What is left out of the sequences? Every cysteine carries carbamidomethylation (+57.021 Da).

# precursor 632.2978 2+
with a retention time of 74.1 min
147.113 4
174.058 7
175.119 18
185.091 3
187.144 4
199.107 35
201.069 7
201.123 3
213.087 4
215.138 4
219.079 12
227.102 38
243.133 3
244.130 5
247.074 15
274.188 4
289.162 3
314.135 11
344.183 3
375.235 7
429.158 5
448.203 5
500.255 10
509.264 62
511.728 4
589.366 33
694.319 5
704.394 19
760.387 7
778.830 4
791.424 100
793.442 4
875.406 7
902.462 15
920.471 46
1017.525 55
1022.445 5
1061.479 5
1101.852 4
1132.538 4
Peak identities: 175.119: y1 | 274.188: y2 | 375.235: y3 | 589.366: y5 | 704.394: y6 | 791.424: y7 | 920.471: y8 | 1017.525: y9 | 509.264: y9(2+) | 1132.538: y10 | 247.074: b2 | 344.183: y6-NH3(2+) | 902.462: y8-H2O | 500.255: y9-H2O(2+) | 219.079: a2 | 185.091: DP-CO internal | 187.144: TL-CO internal | 199.107: PE-CO internal | 201.123: TV internal | 213.087: DP internal | 215.138: TL internal | 227.102: PE internal | 314.135: PES internal | 429.158: DPES internal
Best hit: MDPESDTLTVR (almost certain)
PTMs: none
Chemical formula: C51H86N14O21S
Precursor error: -0.2 ppm
Intensity explained: 87%
Measured neutral mass: 1262.581 Da
Stretches of unproven order: T7-L8

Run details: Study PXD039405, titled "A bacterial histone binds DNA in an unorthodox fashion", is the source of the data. The sample: organism: Bdellovibrio bacteriovorus; material: cells; extract: whole cell extract; method: Q Exactive, HCD, 120 min gradient. Proteins were proteolysed with trypsin. Fragmented by HCD.